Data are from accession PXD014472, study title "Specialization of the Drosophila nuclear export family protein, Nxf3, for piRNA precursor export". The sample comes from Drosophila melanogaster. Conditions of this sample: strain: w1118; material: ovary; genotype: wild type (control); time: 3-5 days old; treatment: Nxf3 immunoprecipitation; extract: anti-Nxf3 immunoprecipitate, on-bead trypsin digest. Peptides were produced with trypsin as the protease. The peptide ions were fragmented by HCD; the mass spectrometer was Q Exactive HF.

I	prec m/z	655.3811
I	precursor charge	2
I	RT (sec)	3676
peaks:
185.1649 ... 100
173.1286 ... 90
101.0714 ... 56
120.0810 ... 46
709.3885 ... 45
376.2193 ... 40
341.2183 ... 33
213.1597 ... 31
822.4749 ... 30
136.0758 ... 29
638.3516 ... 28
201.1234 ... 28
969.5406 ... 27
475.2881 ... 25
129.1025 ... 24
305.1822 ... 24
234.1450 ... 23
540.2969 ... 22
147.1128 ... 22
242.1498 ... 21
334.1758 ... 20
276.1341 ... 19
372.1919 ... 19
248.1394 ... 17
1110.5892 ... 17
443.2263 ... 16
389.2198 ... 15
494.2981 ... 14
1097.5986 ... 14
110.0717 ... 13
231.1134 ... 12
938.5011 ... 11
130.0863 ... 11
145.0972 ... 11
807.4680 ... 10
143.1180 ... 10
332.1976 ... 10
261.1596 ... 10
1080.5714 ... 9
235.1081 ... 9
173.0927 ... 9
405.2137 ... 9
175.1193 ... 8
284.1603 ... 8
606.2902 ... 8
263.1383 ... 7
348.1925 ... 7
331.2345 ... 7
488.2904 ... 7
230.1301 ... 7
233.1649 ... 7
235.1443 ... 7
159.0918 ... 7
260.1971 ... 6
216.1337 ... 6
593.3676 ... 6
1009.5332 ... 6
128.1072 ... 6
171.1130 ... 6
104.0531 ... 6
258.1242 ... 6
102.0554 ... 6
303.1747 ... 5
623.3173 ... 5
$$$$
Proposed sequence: VIQFLAYVAASK
Est. probability: 0.99
Alternatives: none
Mods: none; Formula: C63H100N14O16; Calculated mass: 1308.7442 Da; Error: +2.7 ppm; Order not fixed by the main ion series: V1-I2
Fragment assignments: y1+ at 147.1128; y2+ at 234.1450; y3+ at 305.1822; y4+ at 376.2193; y5+ at 475.2881; y6+ at 638.3516; y7+ at 709.3885; y8+ at 822.4749; y9+ at 969.5406; y10+ at 1097.5986; b2+ at 213.1597; b3+ at 341.2183; b4+ at 488.2904; y1-H2O+ at 129.1025; y1-NH3+ at 130.0863; y2-H2O+ at 216.1337; y10-NH3+ at 1080.5714; y10-H2O++ at 540.2969; a2+ at 185.1649; int(VA-CO) at 143.1180; int(VA) at 171.1130; int(FL-CO) at 233.1649; int(AY) at 235.1081; int(YV-CO) at 235.1443; int(IQ) at 242.1498; int(QF-CO) at 248.1394; int(FL) at 261.1596; int(YV) at 263.1383; int(QF) at 276.1341; int(FLA) at 332.1976; int(AYV) at 334.1758; int(LAY) at 348.1925; int(IQF) at 389.2198; int(AYVA) at 405.2137; Q immonium at 101.0714; F immonium at 120.0810; Y immonium at 136.0758